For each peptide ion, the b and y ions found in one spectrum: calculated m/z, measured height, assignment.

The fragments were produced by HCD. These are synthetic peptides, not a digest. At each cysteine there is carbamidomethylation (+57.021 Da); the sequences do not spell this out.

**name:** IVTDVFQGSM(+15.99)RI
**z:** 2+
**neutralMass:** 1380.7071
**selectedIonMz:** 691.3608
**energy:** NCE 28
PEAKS
(1169.562) 100.0 = y10
(854.419) 93.0 = y7
(213.160) 60.0 = b2
(579.292) 58.0 = y5
(707.350) 47.0 = y6
(429.234) 33.0 = b4
(1068.514) 29.0 = y9
(953.487) 24.0 = y8
(528.303) 14.0 = b5
(314.207) 12.0 = b3
(522.270) 9.0 = y4
(1268.630) 8.0 = y11
(585.285) 7.0 = y10 2+
(625.814) 6.0 = b11 2+
(435.238) 5.0 = y3
(288.203) 4.0 = y2
(675.371) 4.0 = b6
(427.713) 3.0 = y7 2+
(477.247) 3.0 = y8 2+
(634.819) 2.0 = y11 2+
(803.430) 2.0 = b7
(354.179) 1.0 = y6 2+
$$$$

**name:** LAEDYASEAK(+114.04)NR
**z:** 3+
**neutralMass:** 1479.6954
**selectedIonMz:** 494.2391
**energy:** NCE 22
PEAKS
(648.794) 100.0 = y10 2+
(684.313) 83.0 = y11 2+
(185.128) 37.0 = b2
(818.411) 31.0 = y6
(602.337) 30.0 = y4
(531.300) 20.0 = y3
(584.273) 18.0 = y9 2+
(731.379) 15.0 = y5
(526.760) 14.0 = y8 2+
(889.449) 14.0 = y7
(289.162) 12.0 = y2
(409.709) 12.0 = y6 2+
(592.261) 9.0 = b5
(301.672) 7.0 = y4 2+
(663.298) 7.0 = b6
(445.228) 6.0 = y7 2+
(314.171) 4.0 = b3
(366.193) 4.0 = y5 2+
(879.373) 4.0 = b8
(429.198) 3.0 = b4
(1167.539) 3.0 = y9
(175.119) 2.0 = y1
(266.154) 2.0 = y3 2+
(750.330) 2.0 = b7
(1052.512) 2.0 = y8
$$$$

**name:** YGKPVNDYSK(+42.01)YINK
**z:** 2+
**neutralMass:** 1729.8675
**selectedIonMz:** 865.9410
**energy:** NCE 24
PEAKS
(1382.695) 100.0 = y11
(349.187) 45.0 = b3
(755.899) 28.0 = y12 2+
(261.156) 27.0 = y2
(691.851) 26.0 = y11 2+
(1186.574) 17.0 = y9
(545.308) 12.0 = b5
(374.240) 11.0 = y3
(957.504) 11.0 = y7
(1470.726) 11.0 = b12
(794.441) 10.0 = y6
(537.303) 9.0 = y4
(1357.642) 6.0 = b11
(774.378) 5.0 = b7
(784.409) 4.0 = y13 2+
(1072.531) 4.0 = y8
(1194.579) 4.0 = b10
(147.113) 3.0 = y1
(659.351) 3.0 = b6
$$$$

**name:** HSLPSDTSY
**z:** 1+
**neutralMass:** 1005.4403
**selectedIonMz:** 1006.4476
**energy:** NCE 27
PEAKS
(669.273) 100.0 = y6
(782.357) 34.0 = y7
(338.182) 27.0 = b3
(225.098) 23.0 = b2
(637.294) 23.0 = b6
(738.342) 9.0 = b7
(825.374) 9.0 = b8
(522.267) 3.0 = b5
(869.389) 3.0 = y8
(269.113) 2.0 = y2
$$$$

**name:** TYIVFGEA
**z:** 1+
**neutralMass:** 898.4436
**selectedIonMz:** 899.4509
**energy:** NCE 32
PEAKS
(265.118) 100.0 = b2
(378.202) 78.0 = b3
(477.271) 12.0 = b4
(423.187) 10.0 = y4
(276.119) 6.0 = y3
(522.256) 4.0 = y5
(219.098) 3.0 = y2
(681.361) 2.0 = b6
(624.339) 1.0 = b5
(635.340) 1.0 = y6
$$$$

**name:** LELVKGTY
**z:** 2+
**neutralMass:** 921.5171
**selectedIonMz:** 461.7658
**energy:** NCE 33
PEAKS
(468.245) 100.0 = y4
(243.134) 85.0 = b2
(680.398) 52.0 = y6
(567.314) 34.0 = y5
(182.081) 31.0 = y1
(809.440) 26.0 = y7
(356.218) 8.0 = b3
(283.129) 4.0 = y2
$$$$

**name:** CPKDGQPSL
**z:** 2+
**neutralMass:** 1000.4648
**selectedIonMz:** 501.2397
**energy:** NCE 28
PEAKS
(686.293) 100.0 = b6
(316.187) 66.0 = y3
(435.692) 24.0 = b8 2+
(392.176) 22.0 = b7 2+
(219.134) 7.0 = y2
(132.102) 6.0 = y1
(343.650) 6.0 = b6 2+
(870.377) 6.0 = b8
(558.234) 4.0 = b5
(386.186) 3.0 = b3
(841.441) 3.0 = y8
(258.091) 2.0 = b2
(421.224) 2.0 = y8 2+
(744.389) 2.0 = y7
$$$$

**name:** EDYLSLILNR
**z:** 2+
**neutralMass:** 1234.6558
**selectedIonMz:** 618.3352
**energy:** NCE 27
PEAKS
(715.446) 100.0 = y6
(515.330) 38.0 = y4
(628.414) 31.0 = y5
(408.140) 30.0 = b3
(828.530) 27.0 = y7
(245.077) 23.0 = b2
(402.246) 22.0 = y3
(991.594) 10.0 = y8
(521.224) 4.0 = b4
(608.256) 4.0 = b5
(496.300) 2.0 = y8 2+
(721.340) 2.0 = b6
(414.769) 1.0 = y7 2+
(1106.620) 1.0 = y9
$$$$

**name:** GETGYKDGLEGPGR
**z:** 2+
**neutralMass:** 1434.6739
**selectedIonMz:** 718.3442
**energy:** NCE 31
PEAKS
(625.312) 100.0 = y12 2+
(800.390) 81.0 = y8
(685.363) 64.0 = y7
(386.215) 54.0 = y4
(928.485) 52.0 = y9
(574.788) 28.0 = y11 2+
(464.746) 22.0 = y9 2+
(187.071) 20.0 = b2
(515.257) 19.0 = y5
(751.326) 17.0 = b7
(1148.569) 17.0 = y11
(546.278) 14.0 = y10 2+
(1091.548) 14.0 = y10
(345.140) 11.0 = b4
(508.204) 10.0 = b5
(1249.617) 10.0 = y12
(1050.474) 9.0 = b10
(288.119) 8.0 = b3
(329.193) 8.0 = y3
(628.341) 7.0 = y6
(175.119) 6.0 = y1
(689.833) 5.0 = y13 2+
(921.431) 4.0 = b9
(636.299) 3.0 = b6
(808.347) 2.0 = b8
(1107.495) 2.0 = b11
$$$$

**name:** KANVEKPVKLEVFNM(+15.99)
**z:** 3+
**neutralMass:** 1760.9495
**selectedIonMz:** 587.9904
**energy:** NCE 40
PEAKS
(166.053) 100.0 = y1
(280.096) 29.0 = y2
(670.388) 22.4 = b6
(542.293) 19.7 = b5
(618.869) 17.1 = b11 2+
(413.251) 15.8 = b4
(668.403) 14.5 = b12 2+
(866.509) 11.8 = b8
(200.139) 7.9 = b2
(497.806) 7.9 = b9 2+
(554.348) 7.9 = b10 2+
(314.182) 6.6 = b3
(994.604) 5.3 = b9
(741.938) 2.6 = b13 2+
$$$$

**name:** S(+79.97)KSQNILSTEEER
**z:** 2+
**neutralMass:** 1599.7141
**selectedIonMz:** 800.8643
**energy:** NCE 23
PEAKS
(863.411) 100.0 = y7
(750.326) 85.0 = y6
(1305.628) 72.0 = y11
(717.365) 40.0 = y12 2+
(1218.596) 36.0 = y10
(1090.537) 29.0 = y9
(304.162) 24.0 = y2
(976.495) 23.0 = y8
(851.402) 21.0 = b7
(296.101) 20.0 = b2
(663.294) 19.0 = y5
(433.204) 17.0 = y3
(738.318) 17.0 = b6
(175.119) 13.0 = y1
(1297.567) 12.0 = b11
(383.133) 8.0 = b3
(511.191) 7.0 = b4
(562.247) 7.0 = y4
(938.434) 6.0 = b8
$$$$

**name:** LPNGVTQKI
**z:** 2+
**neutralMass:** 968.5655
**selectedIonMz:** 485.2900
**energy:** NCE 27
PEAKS
(428.748) 100.0 = y8 2+
(759.436) 21.0 = y7
(856.489) 18.0 = y8
(489.303) 9.0 = y4
(645.393) 9.0 = y6
(260.197) 7.0 = y2
(419.743) 7.0 = b8 2+
(211.144) 6.0 = b2
(481.277) 6.0 = b5
(710.383) 6.0 = b7
(132.102) 4.0 = y1
(838.478) 4.0 = b8
(582.325) 3.0 = b6
(325.187) 2.0 = b3
(382.208) 2.0 = b4
(388.255) 2.0 = y3
(588.372) 2.0 = y5
(380.222) 1.0 = y7 2+
$$$$

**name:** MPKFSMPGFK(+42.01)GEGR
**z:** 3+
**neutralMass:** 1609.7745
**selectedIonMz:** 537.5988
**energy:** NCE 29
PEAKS
(445.230) 100.0 = y8 2+
(418.204) 77.0 = y4
(588.310) 53.0 = y5
(722.336) 34.0 = b6
(792.400) 34.0 = y7
(889.453) 34.0 = y8
(740.374) 23.0 = y13 2+
(735.378) 20.0 = y6
(232.140) 17.0 = y2
(294.659) 16.0 = y5 2+
(591.296) 15.0 = b5
(876.411) 14.0 = b8
(368.193) 13.0 = y6 2+
(1023.479) 8.0 = b9
(361.183) 5.0 = y3
(691.848) 5.0 = y12 2+
(1254.594) 4.0 = y11
(504.264) 3.0 = b4
(510.750) 3.0 = y9 2+
(229.101) 2.0 = b2
(1107.525) 2.0 = y10
(175.119) 1.0 = y1
(357.195) 1.0 = b3
(512.243) 1.0 = b9 2+
(1020.493) 1.0 = y9
$$$$

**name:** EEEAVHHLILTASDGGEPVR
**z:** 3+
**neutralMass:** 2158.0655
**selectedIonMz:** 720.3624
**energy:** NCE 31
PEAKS
(816.385) 100.0 = y8
(614.326) 79.0 = y6
(988.469) 71.0 = y10
(887.422) 62.0 = y9
(729.353) 44.0 = y7
(1101.553) 41.0 = y11
(473.225) 38.0 = b8 2+
(529.767) 33.0 = b9 2+
(945.442) 31.0 = b8
(371.240) 26.0 = y3
(1058.526) 24.0 = b9
(832.358) 23.0 = b7
(586.309) 14.0 = b10 2+
(259.092) 12.0 = b2
(557.304) 12.0 = y5
(1214.638) 11.0 = y12
(950.997) 10.0 = y18 2+
(175.119) 9.0 = y1
(416.683) 8.0 = b7 2+
(695.299) 7.0 = b6
(801.423) 7.0 = y15 2+
(1171.611) 7.0 = b10
(636.833) 6.0 = b11 2+
(388.135) 5.0 = b3
(672.351) 5.0 = b12 2+
(1327.722) 5.0 = y13
(459.172) 2.0 = b4
(500.283) 2.0 = y4
(732.894) 2.0 = y14 2+
(773.381) 2.0 = b14 2+
(886.476) 2.0 = y17 2+
(1464.781) 2.0 = y14
(494.738) 1.0 = y10 2+
$$$$